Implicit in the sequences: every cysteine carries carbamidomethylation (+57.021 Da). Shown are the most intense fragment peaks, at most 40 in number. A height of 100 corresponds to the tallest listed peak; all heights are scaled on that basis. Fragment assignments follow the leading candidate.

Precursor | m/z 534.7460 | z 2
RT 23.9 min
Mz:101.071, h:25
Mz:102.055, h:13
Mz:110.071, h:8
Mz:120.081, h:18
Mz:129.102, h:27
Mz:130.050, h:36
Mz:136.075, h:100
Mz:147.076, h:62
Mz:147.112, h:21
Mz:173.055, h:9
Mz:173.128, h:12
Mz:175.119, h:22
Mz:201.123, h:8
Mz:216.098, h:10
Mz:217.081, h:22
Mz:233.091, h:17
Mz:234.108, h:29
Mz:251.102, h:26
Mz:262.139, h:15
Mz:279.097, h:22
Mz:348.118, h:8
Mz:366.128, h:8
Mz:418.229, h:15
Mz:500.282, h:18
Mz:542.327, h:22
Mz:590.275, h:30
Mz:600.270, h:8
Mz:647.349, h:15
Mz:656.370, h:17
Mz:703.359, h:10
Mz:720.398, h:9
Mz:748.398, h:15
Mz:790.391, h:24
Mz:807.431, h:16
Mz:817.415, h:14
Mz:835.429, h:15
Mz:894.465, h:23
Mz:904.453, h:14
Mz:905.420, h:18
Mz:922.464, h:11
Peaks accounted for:
147.112 → y1 +K
262.139 → y2 +D
418.229 → y4 +GV
590.275 → y6 +GD
703.359 → y7 +L
790.391 → y8 +S
905.420 → y9 +D
279.097 → b2 +YD
366.128 → b3 +S
129.102 → y1-H2O
348.118 → b3-H2O
251.102 → a2
136.075 → imm(Y)
Best hit: YDSLGDGVDK (prob. 0.99)
Modifications: none | Chemical formula: C45H69N11O19 | Matched intensity: 40% | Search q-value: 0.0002 | Source protein: Nesprin-1-like (LOC116308019, A0A6P8J3K3) | Measured neutral mass: 1067.477 Da

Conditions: organism=Actinia fragacea. Conditions of this sample: material: nematocysts; extract: SDT buffer protein extract, trypsin digest. The protein sample was treated with trypsin for digestion. Tandem mass spectra were obtained on Q Exactive HF.